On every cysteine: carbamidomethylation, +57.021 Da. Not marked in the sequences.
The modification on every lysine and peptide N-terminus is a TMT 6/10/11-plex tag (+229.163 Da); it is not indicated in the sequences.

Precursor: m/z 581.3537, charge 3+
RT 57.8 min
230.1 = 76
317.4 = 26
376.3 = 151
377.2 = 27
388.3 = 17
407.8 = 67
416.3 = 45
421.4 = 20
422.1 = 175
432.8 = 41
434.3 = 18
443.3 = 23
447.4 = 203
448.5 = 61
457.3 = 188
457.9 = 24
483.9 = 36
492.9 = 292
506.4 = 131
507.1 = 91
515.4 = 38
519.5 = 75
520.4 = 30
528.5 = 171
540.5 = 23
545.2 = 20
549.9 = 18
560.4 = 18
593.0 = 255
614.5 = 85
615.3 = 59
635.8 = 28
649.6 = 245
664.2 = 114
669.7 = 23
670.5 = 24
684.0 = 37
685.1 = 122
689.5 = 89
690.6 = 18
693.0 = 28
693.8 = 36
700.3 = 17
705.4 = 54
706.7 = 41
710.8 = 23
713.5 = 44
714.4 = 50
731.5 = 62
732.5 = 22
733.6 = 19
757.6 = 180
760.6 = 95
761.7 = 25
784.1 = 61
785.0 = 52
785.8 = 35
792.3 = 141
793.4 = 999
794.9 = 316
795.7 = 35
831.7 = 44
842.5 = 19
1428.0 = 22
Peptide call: SVVSEFMKK
Estimated probability: 0.90
Alternative assignments: none found
Mass error: -1.4 ppm
Bonds covered: 5 of 8
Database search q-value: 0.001
Taxon: Pelagomonas calceolata
Precursor neutral mass: 1741.039 Da
Marked peaks:
y1	376.3
y4++	506.4
y7++	664.2
y6++	614.5
b5	731.5
b2	416.3
y3++	432.8
b3	515.4
b8++	684.0
y1 isotope	377.2
b5 isotope	732.5
a2	388.3

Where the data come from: The sample was obtained from Pelagomonas calceolata. Recorded for this sample: strain: CCMP1756; material: cells; medium: Aquil synthetic seawater; mixed conditions: iron replete, deplete and resupply at high and low light, day and night, plus pooled reference; fraction: 10. Digestion was done with trypsin. Note that the data were acquired on LTQ Orbitrap Velos with CID fragmentation. Fragments were measured at unit resolution, so match them within 0.5 m/z.